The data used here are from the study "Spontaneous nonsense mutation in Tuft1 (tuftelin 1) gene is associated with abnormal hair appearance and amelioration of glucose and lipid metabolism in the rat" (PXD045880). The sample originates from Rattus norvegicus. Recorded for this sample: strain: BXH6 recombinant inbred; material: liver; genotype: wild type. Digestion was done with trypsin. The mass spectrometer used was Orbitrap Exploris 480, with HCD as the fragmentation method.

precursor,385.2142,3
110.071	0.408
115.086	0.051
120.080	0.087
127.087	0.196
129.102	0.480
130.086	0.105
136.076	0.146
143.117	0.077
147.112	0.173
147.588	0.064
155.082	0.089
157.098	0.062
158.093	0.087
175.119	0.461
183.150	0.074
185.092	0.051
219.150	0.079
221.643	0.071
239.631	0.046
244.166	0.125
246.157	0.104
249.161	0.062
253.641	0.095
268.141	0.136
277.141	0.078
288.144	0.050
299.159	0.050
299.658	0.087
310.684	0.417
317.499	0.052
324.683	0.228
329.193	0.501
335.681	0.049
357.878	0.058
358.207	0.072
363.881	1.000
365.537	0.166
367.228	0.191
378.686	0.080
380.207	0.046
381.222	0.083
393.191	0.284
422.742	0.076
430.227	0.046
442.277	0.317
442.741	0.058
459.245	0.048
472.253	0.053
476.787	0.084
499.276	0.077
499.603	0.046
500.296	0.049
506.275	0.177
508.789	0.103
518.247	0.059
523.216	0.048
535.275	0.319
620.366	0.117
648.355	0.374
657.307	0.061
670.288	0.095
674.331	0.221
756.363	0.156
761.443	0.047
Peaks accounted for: y1 +R 175.119 | y2 +A 246.157 | y3 +M[Oxidation] 393.191 | y4 +I 506.275 | y4(2+) 253.641 | y9(2+) 508.789 | b2(2+) +HR 147.588 | b4(2+) +PS 239.631 | b5 +G 535.275 | b5(2+) 268.141 | b6 +L 648.355 | b6(2+) 324.683 | b7 +I 761.443 | b7(2+) 381.222 | y1-NH3 158.093 | y3-CH4SO 329.193 | y4-CH4SO 442.277 | y4-CH4SO(2+) 221.643 | y9-CH4SO(2+) 476.787 | b2-NH3 277.141 | b5-NH3 518.247 | a6 620.366 | precursor-CH4SO(3+) 363.881 | immonium H 110.071
Potential peptides: {"HRPSGLIM[Oxidation]AR": "99%"}
Modified residues: oxidation on M8 | Precursor mass error: +1.9 ppm | Bonds covered: 8 of 9 | Source protein: Dual specificity mitogen-activated protein kinase kinase 2 (Map2k2, P36506) | Protein's organism: Rattus norvegicus | Neutral mass: 1152.621 Da | Order taken from the database: P3-S4